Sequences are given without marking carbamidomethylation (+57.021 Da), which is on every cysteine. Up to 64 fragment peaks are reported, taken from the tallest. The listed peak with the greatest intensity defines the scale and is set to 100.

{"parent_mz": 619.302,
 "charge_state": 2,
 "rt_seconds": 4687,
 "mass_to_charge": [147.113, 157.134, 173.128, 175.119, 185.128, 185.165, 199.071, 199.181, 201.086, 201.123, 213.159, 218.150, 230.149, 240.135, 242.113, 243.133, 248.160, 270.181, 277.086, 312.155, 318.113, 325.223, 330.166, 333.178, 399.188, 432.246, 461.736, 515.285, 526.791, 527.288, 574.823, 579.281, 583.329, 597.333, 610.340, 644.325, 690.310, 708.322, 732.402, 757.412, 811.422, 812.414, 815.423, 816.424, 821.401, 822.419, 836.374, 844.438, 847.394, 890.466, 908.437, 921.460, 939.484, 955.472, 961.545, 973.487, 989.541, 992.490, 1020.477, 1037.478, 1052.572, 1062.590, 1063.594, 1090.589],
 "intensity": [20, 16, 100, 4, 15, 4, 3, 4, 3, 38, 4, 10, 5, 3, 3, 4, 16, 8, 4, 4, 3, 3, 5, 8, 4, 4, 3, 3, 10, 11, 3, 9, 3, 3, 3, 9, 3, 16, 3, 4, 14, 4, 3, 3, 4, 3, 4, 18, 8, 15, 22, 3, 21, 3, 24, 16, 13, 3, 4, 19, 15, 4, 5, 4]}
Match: SLESLEM[+15.9949]VDAK
Match confidence: firm, 99%
Calculated monoisotopic mass: 1236.5908 Da; Explained intensity: 53%; Bond coverage: 9 of 10; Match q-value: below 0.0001; Observed mass: 1236.589 Da; Order not fixed by the main ion series: S1-L2
Fragment assignments: y1 147.113; a2 173.128; b2 201.123; y2 218.150; int. LE 243.133; int. EM[+15.9949] 277.086; b3-H2O 312.155; b3 330.166; y3 333.178; b4-H2O 399.188; y4 432.246; y5-CH4SO 515.285; y5 579.281; y6-CH4SO 644.325; y6-H2O 690.310; y6 708.322; y7-CH4SO 757.412; y7 821.401; y8-CH4SO 844.438; y8 908.437; y9-CH4SO 973.487; y9 1037.478

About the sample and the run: The sample: organism: Bdellovibrio bacteriovorus; material: cells; extract: whole cell extract; method: Q Exactive, HCD, 120 min gradient. The peptides result from digestion with trypsin. Fragmentation by HCD.